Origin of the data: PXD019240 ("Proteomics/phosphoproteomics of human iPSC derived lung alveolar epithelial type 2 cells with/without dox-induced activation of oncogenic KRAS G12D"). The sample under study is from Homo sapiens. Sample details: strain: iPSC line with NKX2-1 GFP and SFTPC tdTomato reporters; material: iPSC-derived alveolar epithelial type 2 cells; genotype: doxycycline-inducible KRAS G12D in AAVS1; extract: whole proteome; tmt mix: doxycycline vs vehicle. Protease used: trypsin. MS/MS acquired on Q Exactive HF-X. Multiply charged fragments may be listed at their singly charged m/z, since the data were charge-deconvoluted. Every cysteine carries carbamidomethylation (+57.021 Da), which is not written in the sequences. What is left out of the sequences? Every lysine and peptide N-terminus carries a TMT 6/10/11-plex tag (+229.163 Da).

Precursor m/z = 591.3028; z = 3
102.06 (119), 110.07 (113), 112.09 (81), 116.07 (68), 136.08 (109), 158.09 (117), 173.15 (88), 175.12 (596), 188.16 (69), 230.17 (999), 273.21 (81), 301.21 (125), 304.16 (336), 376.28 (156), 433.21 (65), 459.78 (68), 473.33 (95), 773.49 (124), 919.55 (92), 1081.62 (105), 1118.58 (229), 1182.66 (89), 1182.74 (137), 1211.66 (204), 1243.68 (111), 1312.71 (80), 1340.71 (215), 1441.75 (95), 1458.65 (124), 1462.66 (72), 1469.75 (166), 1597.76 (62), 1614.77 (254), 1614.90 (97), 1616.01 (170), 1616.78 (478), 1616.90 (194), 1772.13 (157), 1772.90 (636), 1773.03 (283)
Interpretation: AMKEYEEEER
Certainty: confident
PTMs: only the fixed ones
Elemental formula: C70[13C]8H124N16[15N]2O26S
Cleavages seen: 6 of 9
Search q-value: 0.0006
From protein: Hsp90 co-chaperone Cdc37 (CDC37, Q16543)
Organism: Homo sapiens
Measured neutral mass: 1770.887 Da
Annotated peaks:
102.06 119 imm(E)
110.07 113 n/a
112.09 81 imm(R-NH3)
116.07 68 n/a
136.08 109 imm(Y)
158.09 117 y1-NH3
173.15 88 n/a
175.12 596 y1
188.16 69 n/a
230.17 999 tag ion
273.21 81 a1
301.21 125 b1
304.16 336 y2
376.28 156 n/a
433.21 65 y3
459.78 68 b4++
473.33 95 n/a
773.49 124 n/a
919.55 92 n/a
1081.62 105 b5
1118.58 229 n/a
1182.66 89 n/a
1182.74 137 n/a
1211.66 204 n/a
1243.68 111 n/a
1312.71 80 n/a
1340.71 215 n/a
1441.75 95 n/a
1458.65 124 n/a
1462.66 72 n/a
1469.75 166 n/a
1597.76 62 n/a
1614.77 254 n/a
1614.90 97 n/a
1616.01 170 n/a
1616.78 478 n/a
1616.90 194 n/a
1772.13 157 n/a
1772.90 636 n/a
1773.03 283 n/a